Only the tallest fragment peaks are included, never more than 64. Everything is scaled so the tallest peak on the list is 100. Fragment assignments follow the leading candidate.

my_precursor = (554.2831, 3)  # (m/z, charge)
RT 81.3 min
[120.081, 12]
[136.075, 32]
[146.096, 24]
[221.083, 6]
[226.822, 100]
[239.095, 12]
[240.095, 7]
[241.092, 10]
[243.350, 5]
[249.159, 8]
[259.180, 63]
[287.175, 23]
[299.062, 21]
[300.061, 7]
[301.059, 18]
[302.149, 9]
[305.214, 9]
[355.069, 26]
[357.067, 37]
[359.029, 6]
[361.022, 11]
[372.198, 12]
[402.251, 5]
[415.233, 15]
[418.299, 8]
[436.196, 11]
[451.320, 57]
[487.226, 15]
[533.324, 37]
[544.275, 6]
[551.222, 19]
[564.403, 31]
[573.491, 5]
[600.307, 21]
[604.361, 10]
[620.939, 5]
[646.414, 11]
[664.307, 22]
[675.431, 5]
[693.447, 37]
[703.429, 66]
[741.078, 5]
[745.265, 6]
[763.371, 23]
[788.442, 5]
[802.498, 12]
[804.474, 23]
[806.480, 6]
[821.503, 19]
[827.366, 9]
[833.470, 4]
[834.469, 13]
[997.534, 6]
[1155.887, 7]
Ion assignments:
| m/z | ion |
|---|---|
| 436.20 | y3 |
| 551.22 | y4 |
| 664.31 | y5 |
| 827.37 | y6 |
| 418.30 | b1 |
| 533.32 | b2 |
| 646.41 | b3 |
| 703.43 | b4 |
| 834.47 | b5 |
| 997.53 | b6 |
| 372.20 | y3-CH4SO |
| 487.23 | y4-CH4SO |
| 600.31 | y5-CH4SO |
| 763.37 | y6-CH4SO |
| 675.43 | a4 |
| 806.48 | a5 |
| 136.08 | Imm-Y |
| 305.21 | tag ion |
Ranking:
  (tmtpro)-LDLGMYLDM(ox)NR (prob. 99%)
Modified residues: a TMTpro tag on the N-terminus and oxidation on M9 | Precursor error: -0.6 ppm | Share of listed intensity explained: 33% | Bond coverage: 8 of 10 | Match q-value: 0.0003 | From protein: Uncharacterized protein (Bd3701, Q6MH57) | Position in protein: 219-229 | Order not shown by the fragments: M9-R11

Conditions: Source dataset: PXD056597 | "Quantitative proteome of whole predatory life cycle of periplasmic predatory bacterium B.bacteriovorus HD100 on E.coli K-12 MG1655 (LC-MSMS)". Derived from Bdellovibrio bacteriovorus HD100. Sample details: strain: HD100 and K-12 MG1655; material: cell pellet; genotype: wild type; medium: Ca/HEPES buffer. The proteins had been digested by trypsin. Tandem mass spectra were obtained on Orbitrap Fusion Lumos.